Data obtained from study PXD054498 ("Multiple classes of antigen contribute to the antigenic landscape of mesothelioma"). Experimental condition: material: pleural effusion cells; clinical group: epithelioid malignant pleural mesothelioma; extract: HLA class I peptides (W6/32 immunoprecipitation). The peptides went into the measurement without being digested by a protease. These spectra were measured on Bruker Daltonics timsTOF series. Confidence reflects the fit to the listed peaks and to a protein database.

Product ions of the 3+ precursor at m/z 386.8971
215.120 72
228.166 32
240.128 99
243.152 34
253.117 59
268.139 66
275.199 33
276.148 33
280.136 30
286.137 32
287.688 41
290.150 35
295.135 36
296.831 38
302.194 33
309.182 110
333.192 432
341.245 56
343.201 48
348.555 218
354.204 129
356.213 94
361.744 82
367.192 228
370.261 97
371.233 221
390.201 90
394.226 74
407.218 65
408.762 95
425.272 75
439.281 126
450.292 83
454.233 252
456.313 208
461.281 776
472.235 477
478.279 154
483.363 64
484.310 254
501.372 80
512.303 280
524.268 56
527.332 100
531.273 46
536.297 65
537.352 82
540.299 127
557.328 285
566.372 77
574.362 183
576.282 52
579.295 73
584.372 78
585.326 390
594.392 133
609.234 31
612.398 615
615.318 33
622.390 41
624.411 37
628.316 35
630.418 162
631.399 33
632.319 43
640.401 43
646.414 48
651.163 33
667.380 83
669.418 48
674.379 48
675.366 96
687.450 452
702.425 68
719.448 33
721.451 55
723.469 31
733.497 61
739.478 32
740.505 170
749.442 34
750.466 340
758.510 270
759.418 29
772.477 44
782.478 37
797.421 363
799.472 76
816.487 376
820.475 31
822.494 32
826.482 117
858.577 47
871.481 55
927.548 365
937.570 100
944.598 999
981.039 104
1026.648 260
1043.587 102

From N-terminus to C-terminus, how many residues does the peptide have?
Residues: 9.

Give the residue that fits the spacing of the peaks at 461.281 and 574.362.
The gap amounts to 113.081; the matching residue is leucine or isoleucine (L/I) at residue mass 113.084.

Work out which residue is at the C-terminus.
W = tryptophan.

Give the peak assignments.
y2 = 333.192, y3 = 461.281, y4 = 574.362, y4++ = 287.688, y5 = 687.450, y6 = 816.487, y6++ = 408.762, y7 = 944.598, y8+++ = 348.555, b3 = 343.201, b4 = 472.235, b5 = 585.326, b7 = 826.482, y4-NH3 = 557.328, y6-NH3 = 799.472, y7-NH3 = 927.548, y8-NH3 = 1026.648, b4-H2O = 454.233, b8-NH3 = 937.570, internal VK = 228.166, internal ELI = 356.213, internal KEL = 371.233, internal LIKK = 483.363, internal KELI = 484.310

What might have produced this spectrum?
DVKELIKKW
Probability correct: 99%